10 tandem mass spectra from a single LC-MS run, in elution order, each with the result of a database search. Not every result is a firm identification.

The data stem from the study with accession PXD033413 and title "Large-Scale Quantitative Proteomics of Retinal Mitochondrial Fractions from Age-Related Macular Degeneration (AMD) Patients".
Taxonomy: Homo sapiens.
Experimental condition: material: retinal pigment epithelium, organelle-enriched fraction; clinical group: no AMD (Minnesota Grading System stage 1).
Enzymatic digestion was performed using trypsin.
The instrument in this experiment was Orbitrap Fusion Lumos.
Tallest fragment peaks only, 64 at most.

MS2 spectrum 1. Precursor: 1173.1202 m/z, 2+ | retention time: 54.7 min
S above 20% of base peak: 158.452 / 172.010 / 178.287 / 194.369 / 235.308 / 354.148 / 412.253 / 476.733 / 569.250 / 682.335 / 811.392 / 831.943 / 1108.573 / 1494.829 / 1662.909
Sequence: IPENEVPAPVKPVTDSTSAPAPK picked at isotope +1
Reliability: weak
Other candidates: none
Fragment ions: 412.253 -> y4, 569.250 -> internal PENEV, 682.335 -> b6, 831.943 -> y17++, 1494.829 -> y15, 1662.909 -> y17

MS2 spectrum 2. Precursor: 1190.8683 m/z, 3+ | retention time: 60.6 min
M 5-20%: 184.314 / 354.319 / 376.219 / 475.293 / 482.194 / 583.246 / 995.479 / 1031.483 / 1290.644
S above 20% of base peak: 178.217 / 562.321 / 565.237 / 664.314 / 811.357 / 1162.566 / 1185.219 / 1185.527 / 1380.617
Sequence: ESQHTVEPLGSSPC[Carbamidomethyl]C[Carbamidomethyl]HQMDVQTDSPSLSVTAGK picked at isotope +1
Reliability: weak
Other candidates: none
Fragment ions: 376.219 -> y4, 475.293 -> y5, 482.194 -> b4, 562.321 -> y6, 565.237 -> b5-H2O, 583.246 -> b5, 664.314 -> b6-H2O, 811.357 -> b7, 1290.644 -> y13

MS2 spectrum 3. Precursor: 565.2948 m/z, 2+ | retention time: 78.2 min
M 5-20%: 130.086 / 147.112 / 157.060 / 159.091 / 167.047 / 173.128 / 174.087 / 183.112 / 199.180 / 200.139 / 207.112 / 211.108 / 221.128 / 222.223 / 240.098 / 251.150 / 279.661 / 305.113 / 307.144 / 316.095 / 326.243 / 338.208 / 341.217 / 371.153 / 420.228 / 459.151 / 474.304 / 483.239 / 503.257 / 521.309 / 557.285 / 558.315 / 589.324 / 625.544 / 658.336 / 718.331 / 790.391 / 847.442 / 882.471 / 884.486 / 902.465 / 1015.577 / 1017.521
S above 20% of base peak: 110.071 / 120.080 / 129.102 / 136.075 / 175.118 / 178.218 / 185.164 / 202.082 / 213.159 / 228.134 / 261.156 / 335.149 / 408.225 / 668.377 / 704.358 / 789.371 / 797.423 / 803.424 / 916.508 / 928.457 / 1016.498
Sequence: INLMTHIC[Carbamidomethyl]K
Reliability: very strong
Other candidates: none
Fragment ions: 110.071 -> imm(H), 129.102 -> y1-H2O, 130.086 -> y1-NH3, 147.112 -> y1, 200.139 -> a2, 211.108 -> b2-NH3, 228.134 -> b2, 307.144 -> y2, 341.217 -> b3, 420.228 -> y3, 483.239 -> b8-H2O++, 557.285 -> y4, 658.336 -> y5, 789.371 -> y6, 902.465 -> y7, 1016.498 -> y8

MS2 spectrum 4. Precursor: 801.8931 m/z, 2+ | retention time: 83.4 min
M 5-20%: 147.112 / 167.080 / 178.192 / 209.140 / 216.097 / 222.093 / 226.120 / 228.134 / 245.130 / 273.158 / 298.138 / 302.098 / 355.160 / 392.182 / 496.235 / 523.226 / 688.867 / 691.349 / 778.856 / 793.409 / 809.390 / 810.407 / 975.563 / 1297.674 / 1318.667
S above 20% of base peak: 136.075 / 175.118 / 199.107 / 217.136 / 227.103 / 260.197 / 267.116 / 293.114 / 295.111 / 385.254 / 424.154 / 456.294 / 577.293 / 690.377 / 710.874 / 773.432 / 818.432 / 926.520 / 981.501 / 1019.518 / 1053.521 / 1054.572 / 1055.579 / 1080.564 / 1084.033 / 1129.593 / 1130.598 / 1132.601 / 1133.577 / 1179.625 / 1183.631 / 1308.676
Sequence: MYEVVYQIGTE[Methyl]TR
Reliability: moderate
Other candidates: MYEVVYQIGTETR[Methyl] [very weak]
Fragment ions, taking the likeliest candidate: 136.075 -> imm(Y), 175.118 -> y1, 267.116 -> a2, 293.114 -> internal YE, 295.111 -> b2, 392.182 -> internal YEV, 424.154 -> b3, 523.226 -> b4, 577.293 -> y5, 690.377 -> y6, 818.432 -> y7, 981.501 -> y8, 1080.564 -> y9, 1179.625 -> y10, 1308.676 -> y11

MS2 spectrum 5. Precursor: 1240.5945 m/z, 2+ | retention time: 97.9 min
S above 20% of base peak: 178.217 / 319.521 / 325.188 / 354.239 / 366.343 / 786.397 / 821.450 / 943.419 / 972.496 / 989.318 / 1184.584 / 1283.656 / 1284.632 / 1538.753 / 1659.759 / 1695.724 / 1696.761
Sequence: GAVTSEALKDPDVC[Carbamidomethyl]TDPVQLTTY
Reliability: weak
Other candidates: none
Fragment ions: 325.188 -> internal PVQ, 821.450 -> y7, 972.496 -> b10, 1184.584 -> b12, 1283.656 -> b13, 1659.759 -> b16

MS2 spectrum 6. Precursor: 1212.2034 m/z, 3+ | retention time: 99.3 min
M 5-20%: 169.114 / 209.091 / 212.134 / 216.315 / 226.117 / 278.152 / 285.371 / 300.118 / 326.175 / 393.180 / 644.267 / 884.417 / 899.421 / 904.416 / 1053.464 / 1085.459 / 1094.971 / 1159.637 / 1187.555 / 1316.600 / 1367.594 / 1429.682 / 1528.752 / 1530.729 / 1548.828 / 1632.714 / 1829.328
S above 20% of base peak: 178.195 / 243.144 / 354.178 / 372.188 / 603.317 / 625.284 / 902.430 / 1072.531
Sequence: NKEPSEVDDAEDKC[Carbamidomethyl]ENMITIEN[Deamidated]GIPSDPLDMK
Reliability: strong
Other candidates: none
Fragment ions: 226.117 -> b2-NH3, 243.144 -> b2, 278.152 -> y2, 300.118 -> internal PSD, 354.178 -> b3-H2O, 372.188 -> b3, 393.180 -> y3, 603.317 -> y5, 625.284 -> internal PSDPLD, 884.417 -> y8-H2O, 902.430 -> y8, 1072.531 -> y10, 1085.459 -> b10, 1187.555 -> y11, 1316.600 -> y12, 1429.682 -> y13, 1530.729 -> y14

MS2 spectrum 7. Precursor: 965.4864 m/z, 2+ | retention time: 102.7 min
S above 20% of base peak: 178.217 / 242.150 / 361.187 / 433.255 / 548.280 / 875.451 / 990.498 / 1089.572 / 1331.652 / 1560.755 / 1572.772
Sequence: LQQTQNQVDEVVDIMR[Methyl]
Reliability: moderate
Other candidates: none
Fragment ions: 242.150 -> b2, 433.255 -> y3, 548.280 -> y4, 875.451 -> y7, 990.498 -> y8, 1089.572 -> y9, 1331.652 -> y11, 1560.755 -> y13

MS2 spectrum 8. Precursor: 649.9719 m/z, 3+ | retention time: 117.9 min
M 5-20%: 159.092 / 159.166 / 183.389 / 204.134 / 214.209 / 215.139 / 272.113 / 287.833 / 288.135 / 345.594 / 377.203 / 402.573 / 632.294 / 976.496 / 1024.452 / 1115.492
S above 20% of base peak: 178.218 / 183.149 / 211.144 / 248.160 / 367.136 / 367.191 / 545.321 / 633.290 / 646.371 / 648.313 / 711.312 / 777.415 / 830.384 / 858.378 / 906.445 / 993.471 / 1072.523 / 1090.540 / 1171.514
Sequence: YRDFEFPSEMTGIWR[Methyl]
Reliability: strong
Other candidates: none
Fragment ions: 159.092 -> imm(W), 545.321 -> y4, 646.371 -> y5, 711.312 -> b5, 777.415 -> y6, 830.384 -> a6, 858.378 -> b6, 906.445 -> y7, 993.471 -> y8, 1024.452 -> b8-H2O, 1072.523 -> y9-H2O, 1090.540 -> y9, 1171.514 -> b9

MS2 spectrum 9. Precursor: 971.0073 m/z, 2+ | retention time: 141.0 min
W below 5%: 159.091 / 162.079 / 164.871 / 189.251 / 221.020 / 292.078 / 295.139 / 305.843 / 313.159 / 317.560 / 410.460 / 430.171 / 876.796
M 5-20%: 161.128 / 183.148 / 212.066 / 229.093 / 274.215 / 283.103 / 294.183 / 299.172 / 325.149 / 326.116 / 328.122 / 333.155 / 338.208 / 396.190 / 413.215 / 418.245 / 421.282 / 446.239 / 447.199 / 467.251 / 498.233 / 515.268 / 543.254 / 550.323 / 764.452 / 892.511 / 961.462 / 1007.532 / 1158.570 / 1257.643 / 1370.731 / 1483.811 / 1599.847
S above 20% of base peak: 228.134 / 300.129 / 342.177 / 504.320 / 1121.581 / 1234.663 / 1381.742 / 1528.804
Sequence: unidentified

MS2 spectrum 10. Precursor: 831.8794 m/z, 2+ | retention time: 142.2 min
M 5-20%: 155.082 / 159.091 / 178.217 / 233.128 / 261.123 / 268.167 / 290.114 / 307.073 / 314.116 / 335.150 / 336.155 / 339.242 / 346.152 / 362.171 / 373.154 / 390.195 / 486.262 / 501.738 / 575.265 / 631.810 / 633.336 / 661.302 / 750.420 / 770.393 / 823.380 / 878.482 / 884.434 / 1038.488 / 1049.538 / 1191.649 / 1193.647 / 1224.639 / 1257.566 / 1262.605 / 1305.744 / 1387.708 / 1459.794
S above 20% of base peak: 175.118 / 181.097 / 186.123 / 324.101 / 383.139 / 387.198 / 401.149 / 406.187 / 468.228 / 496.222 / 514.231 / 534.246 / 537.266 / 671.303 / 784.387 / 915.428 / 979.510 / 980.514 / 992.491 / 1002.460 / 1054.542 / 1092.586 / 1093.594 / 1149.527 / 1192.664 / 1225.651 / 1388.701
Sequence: C[Pyro-carbamidomethyl]LGSLFSMLHQAC[Carbamidomethyl]R
Reliability: moderate
Other candidates: none
Fragment ions: 175.118 -> y1, 314.116 -> b3, 335.150 -> y2, 373.154 -> a4, 383.139 -> b4-H2O, 401.149 -> b4, 406.187 -> y3, 496.222 -> b5-H2O, 501.738 -> y8++, 514.231 -> b5, 534.246 -> y4, 575.265 -> y9++, 631.810 -> y10++, 661.302 -> b6, 671.303 -> y5, 784.387 -> y6, 915.428 -> y7, 1002.460 -> y8, 1149.527 -> y9, 1257.566 -> b11, 1262.605 -> y10